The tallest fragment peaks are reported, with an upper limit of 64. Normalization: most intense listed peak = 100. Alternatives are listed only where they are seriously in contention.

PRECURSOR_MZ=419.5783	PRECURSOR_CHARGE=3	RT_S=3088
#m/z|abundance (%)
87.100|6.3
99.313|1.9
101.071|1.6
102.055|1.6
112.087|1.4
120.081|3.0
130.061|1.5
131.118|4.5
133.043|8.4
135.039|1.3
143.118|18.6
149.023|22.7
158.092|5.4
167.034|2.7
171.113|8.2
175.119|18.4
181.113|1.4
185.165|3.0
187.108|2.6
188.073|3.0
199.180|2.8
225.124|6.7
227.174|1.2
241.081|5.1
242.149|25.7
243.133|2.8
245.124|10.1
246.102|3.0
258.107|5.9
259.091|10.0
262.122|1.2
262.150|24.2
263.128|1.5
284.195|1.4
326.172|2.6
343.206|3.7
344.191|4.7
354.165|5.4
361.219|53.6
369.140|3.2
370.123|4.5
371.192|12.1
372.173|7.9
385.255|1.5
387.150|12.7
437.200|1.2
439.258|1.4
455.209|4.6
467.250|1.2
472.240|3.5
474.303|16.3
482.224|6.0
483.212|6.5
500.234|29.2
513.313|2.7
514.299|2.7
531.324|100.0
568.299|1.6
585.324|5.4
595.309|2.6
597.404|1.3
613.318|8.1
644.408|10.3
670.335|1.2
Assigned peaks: 175.119 y1 +R, 262.150 y2 +S, 361.219 y3 +V, 181.113 y3++, 474.303 y4 +L, 531.324 y5 +G, 644.408 y6 +L, 242.149 b2 +IQ, 371.192 b3 +E, 500.234 b4 +E, 613.318 b5 +I, 158.092 y1-NH3, 245.124 y2-NH3, 343.206 y3-H2O, 344.191 y3-NH3, 513.313 y5-H2O, 514.299 y5-NH3, 225.124 b2-NH3, 354.165 b3-NH3, 482.224 b4-H2O, 483.212 b4-NH3, 595.309 b5-H2O, 472.240 a4, 585.324 a5, 143.118 int(LG-CO), 171.113 int(LG), 187.108 int(VS), 199.180 int(IL-CO), 227.174 int(IL), 241.081 int(EE-H2O), 243.133 int(EI), 258.107 int(QE), 259.091 int(EE), 284.195 int(ILG), 369.140 int(QEE-H2O), 372.173 int(EEI), 387.150 int(QEE), 101.071 Q immonium, 102.055 E immonium, 112.087 R-NH3 immonium
Possible identities:
  IQEEILGLVSR - confident, 99%
Modifications: none; Calculated mass: 1255.7136 Da; Error: -0.4 ppm; Matched intensity: 84%; Bond coverage: 9 of 10; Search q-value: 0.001; Organism: Saccharomyces cerevisiae; Precursor neutral mass: 1255.713 Da

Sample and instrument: Taxon: Saccharomyces cerevisiae. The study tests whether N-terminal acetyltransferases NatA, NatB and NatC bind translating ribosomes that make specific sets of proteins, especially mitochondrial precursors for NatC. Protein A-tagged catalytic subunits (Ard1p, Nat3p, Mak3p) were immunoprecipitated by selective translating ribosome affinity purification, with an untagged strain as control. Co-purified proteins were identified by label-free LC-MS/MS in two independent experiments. Conditions of this sample: strain: BY4741; material: cells; genotype: NAT3-protein A tagged; treatment: bait Nat3p (NatB); extract: IgG affinity purification of translating ribosomes (sel-TRAP). Proteolysis: trypsin. Which instrument and fragmentation? Q Exactive and HCD.